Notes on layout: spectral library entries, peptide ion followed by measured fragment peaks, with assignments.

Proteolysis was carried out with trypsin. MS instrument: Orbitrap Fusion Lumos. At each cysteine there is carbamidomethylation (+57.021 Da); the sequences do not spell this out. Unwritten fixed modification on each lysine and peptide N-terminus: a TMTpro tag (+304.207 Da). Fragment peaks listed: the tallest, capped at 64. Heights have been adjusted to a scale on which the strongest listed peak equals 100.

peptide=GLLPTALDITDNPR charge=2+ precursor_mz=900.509
m/z 226.811 intensiteit 16
m/z 226.827 intensiteit 36
m/z 232.176 intensiteit 6
m/z 233.180 intensiteit 9
m/z 255.145 intensiteit 12 y2-NH3
m/z 268.164 intensiteit 19
m/z 272.171 intensiteit 15 y2
m/z 305.214 intensiteit 10 cleaved tag
m/z 311.170 intensiteit 5
m/z 339.201 intensiteit 10
m/z 362.234 intensiteit 19 b1
m/z 369.187 intensiteit 13 y3-NH3
m/z 386.213 intensiteit 65 y3
m/z 394.224 intensiteit 10
m/z 404.282 intensiteit 7
m/z 420.769 intensiteit 5
m/z 447.323 intensiteit 13 a2
m/z 451.319 intensiteit 19
m/z 452.746 intensiteit 24
m/z 475.319 intensiteit 49 b2
m/z 488.264 intensiteit 23
m/z 498.252 intensiteit 6 int(PTALD)
m/z 536.792 intensiteit 9
m/z 560.406 intensiteit 11 a3
m/z 580.361 intensiteit 9
m/z 586.324 intensiteit 9
m/z 588.402 intensiteit 62 b3
m/z 621.843 intensiteit 18
m/z 623.368 intensiteit 9
m/z 657.360 intensiteit 9
m/z 691.391 intensiteit 5
m/z 709.402 intensiteit 15
m/z 715.371 intensiteit 45 y6
m/z 786.503 intensiteit 5 b5
m/z 808.472 intensiteit 14
m/z 831.401 intensiteit 5
m/z 833.443 intensiteit 8
m/z 857.539 intensiteit 8 b6
m/z 878.997 intensiteit 6
m/z 879.508 intensiteit 10
m/z 892.004 intensiteit 6 parent-NH3^2
m/z 904.480 intensiteit 23
m/z 943.482 intensiteit 5 y8
m/z 950.547 intensiteit 5
m/z 975.519 intensiteit 76
m/z 1015.525 intensiteit 5
m/z 1085.651 intensiteit 10 b8
m/z 1086.651 intensiteit 12 b8 13C
m/z 1118.633 intensiteit 8
m/z 1175.659 intensiteit 11
m/z 1212.616 intensiteit 30 y11
m/z 1213.618 intensiteit 63
m/z 1325.697 intensiteit 8 y12
m/z 1326.703 intensiteit 13
m/z 1397.776 intensiteit 13
m/z 1415.810 intensiteit 8
m/z 1439.783 intensiteit 7
m/z 1496.815 intensiteit 7
m/z 1568.841 intensiteit 7
m/z 1622.849 intensiteit 12
m/z 1638.879 intensiteit 8
m/z 1639.882 intensiteit 69
m/z 1640.882 intensiteit 100
m/z 1644.899 intensiteit 23
Confidence: 0.99

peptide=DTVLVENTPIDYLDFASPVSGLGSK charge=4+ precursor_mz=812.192
m/z 120.080 intensiteit 11 imm(F)
m/z 169.133 intensiteit 13
m/z 216.097 intensiteit 6 int(NT)
m/z 226.811 intensiteit 9
m/z 226.826 intensiteit 37
m/z 229.117 intensiteit 7 int(VE)
m/z 244.092 intensiteit 6 int(EN)
m/z 284.160 intensiteit 12 int(SPV)
m/z 305.215 intensiteit 4 cleaved tag
m/z 323.170 intensiteit 5
m/z 326.170 intensiteit 26 int(PID)
m/z 327.128 intensiteit 6 int(ENT-H2O)
m/z 338.182 intensiteit 10
m/z 345.139 intensiteit 6 int(ENT)
m/z 367.224 intensiteit 13
m/z 392.181 intensiteit 5 int(IDY)
m/z 416.757 intensiteit 10
m/z 420.240 intensiteit 7 b1
m/z 451.319 intensiteit 31 y1
m/z 461.238 intensiteit 6
m/z 489.232 intensiteit 9 int(PIDY)
m/z 521.289 intensiteit 10 b2
m/z 524.819 intensiteit 14 y8^2
m/z 538.350 intensiteit 34 y2
m/z 580.316 intensiteit 10
m/z 588.822 intensiteit 21
m/z 589.324 intensiteit 23
m/z 595.372 intensiteit 100 y3
m/z 602.316 intensiteit 6 int(PIDYL)
m/z 620.356 intensiteit 56 b3
m/z 708.452 intensiteit 15 y4
m/z 717.341 intensiteit 15 int(PIDYLD)
m/z 733.439 intensiteit 91 b4
m/z 742.398 intensiteit 13
m/z 742.895 intensiteit 13
m/z 765.475 intensiteit 25 y5
m/z 823.934 intensiteit 5
m/z 824.431 intensiteit 8
m/z 832.507 intensiteit 51 b5
m/z 852.507 intensiteit 38 y6
m/z 880.970 intensiteit 5
m/z 929.487 intensiteit 4
m/z 937.986 intensiteit 10
m/z 951.583 intensiteit 5 y7
m/z 961.549 intensiteit 30 b6
m/z 970.549 intensiteit 5
m/z 1005.469 intensiteit 4
m/z 1022.480 intensiteit 5
m/z 1030.609 intensiteit 6 y8-H2O
m/z 1048.633 intensiteit 20 y8
m/z 1062.494 intensiteit 4
m/z 1075.597 intensiteit 15 b7
m/z 1132.627 intensiteit 6
m/z 1135.667 intensiteit 10 y9
m/z 1156.075 intensiteit 4
m/z 1158.634 intensiteit 5 b8-H2O
m/z 1159.632 intensiteit 5 b8-H2O 13C
m/z 1176.634 intensiteit 16 b8
m/z 1177.645 intensiteit 16 b8 13C
m/z 1206.695 intensiteit 6 y10
m/z 1468.796 intensiteit 4 y12
m/z 2947.537 intensiteit 5
m/z 2979.406 intensiteit 5
m/z 2982.251 intensiteit 15
Confidence: 0.99

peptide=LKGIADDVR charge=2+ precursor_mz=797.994
m/z 175.119 intensiteit 9 y1
m/z 202.254 intensiteit 3
m/z 226.822 intensiteit 72
m/z 232.176 intensiteit 3
m/z 233.180 intensiteit 9
m/z 266.336 intensiteit 3
m/z 274.168 intensiteit 6
m/z 274.187 intensiteit 100 y2
m/z 293.107 intensiteit 3
m/z 305.215 intensiteit 5 cleaved tag
m/z 323.226 intensiteit 5
m/z 389.214 intensiteit 20 y3
m/z 390.300 intensiteit 4 a1
m/z 418.298 intensiteit 7 b1
m/z 446.121 intensiteit 3
m/z 451.318 intensiteit 6
m/z 476.984 intensiteit 4
m/z 521.016 intensiteit 3
m/z 539.319 intensiteit 3
m/z 659.344 intensiteit 3
m/z 661.403 intensiteit 4 b7^2
m/z 663.363 intensiteit 23
m/z 674.384 intensiteit 5
m/z 788.987 intensiteit 6 parent-H2O^2
m/z 789.481 intensiteit 12 parent-NH3^2
m/z 850.602 intensiteit 7 b2
m/z 904.426 intensiteit 4
m/z 1003.503 intensiteit 6
m/z 1015.535 intensiteit 3
m/z 1020.698 intensiteit 4 b4
m/z 1046.627 intensiteit 3
m/z 1131.569 intensiteit 4
m/z 1160.662 intensiteit 5 y8-NH3
m/z 1161.663 intensiteit 10
m/z 1177.689 intensiteit 6 y8
m/z 1206.767 intensiteit 10 b6
m/z 1219.100 intensiteit 3
m/z 1260.742 intensiteit 3
m/z 1289.637 intensiteit 6
m/z 1321.797 intensiteit 52 b7
m/z 1362.798 intensiteit 5
m/z 1363.811 intensiteit 6
m/z 1416.821 intensiteit 8
m/z 1420.860 intensiteit 4 b8
m/z 1433.842 intensiteit 54
m/z 1434.842 intensiteit 84
m/z 1438.853 intensiteit 24
m/z 1462.840 intensiteit 4
Confidence: 0.98